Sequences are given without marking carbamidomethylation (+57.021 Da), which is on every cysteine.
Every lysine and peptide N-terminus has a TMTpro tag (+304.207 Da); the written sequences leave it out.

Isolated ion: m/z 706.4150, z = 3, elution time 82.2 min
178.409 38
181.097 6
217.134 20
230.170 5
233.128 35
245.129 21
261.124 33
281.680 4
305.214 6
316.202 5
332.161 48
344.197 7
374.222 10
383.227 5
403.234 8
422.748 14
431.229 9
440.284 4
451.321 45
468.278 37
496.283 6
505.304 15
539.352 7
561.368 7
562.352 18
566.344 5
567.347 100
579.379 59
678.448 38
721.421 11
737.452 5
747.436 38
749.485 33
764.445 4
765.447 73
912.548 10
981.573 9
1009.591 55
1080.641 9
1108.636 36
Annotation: 217.134: int PF-CO, 233.128: int PY-CO, 245.129: int PF, 261.124: int PY, 281.680: y2-NH3^2, 305.214: cleaved tag, 332.161: int PYA, 344.197: int PFV, 431.229: int VPYA, 440.284: a1, 451.321: y1, 468.278: b1, 505.304: y6^2, 539.352: a2, 561.368: y2-H2O, 562.352: y2-NH3, 567.347: b2, 579.379: y2, 678.448: y3, 737.452: a4, 747.436: b4-H2O, 749.485: y4, 765.447: b4, 912.548: y5, 1009.591: y6, 1080.641: a7, 1108.636: b7
Leading candidate: YVPTPFVPYAVQK
Estimated confidence: 99%
Alternatives: none
Theoretical neutral mass: 2116.2218 Da; Precursor error: +0.6 ppm; Backbone bonds with an ion: 9 of 12; Protein match: Glucose 1,6-bisphosphate synthase (PGM2L1, Q6PCE3); Precursor neutral mass: 2116.223 Da; Residues the ladder does not order: P3-T4, P5-V7

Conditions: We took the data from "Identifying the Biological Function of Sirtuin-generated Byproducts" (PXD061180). Sample species: Homo sapiens. Conditions of this sample: strain: HCT116; material: cell lysate; extract: soluble fraction after 48-58 °C heat gradient; multiplexed treatments: water control, O-acetyl-ADP-ribose, ADP-ribose, nicotinamide, NAD, AMP (1 mM each). Digestion was done with trypsin. Acquisition details: instrument Orbitrap Fusion Lumos, fragmentation HCD.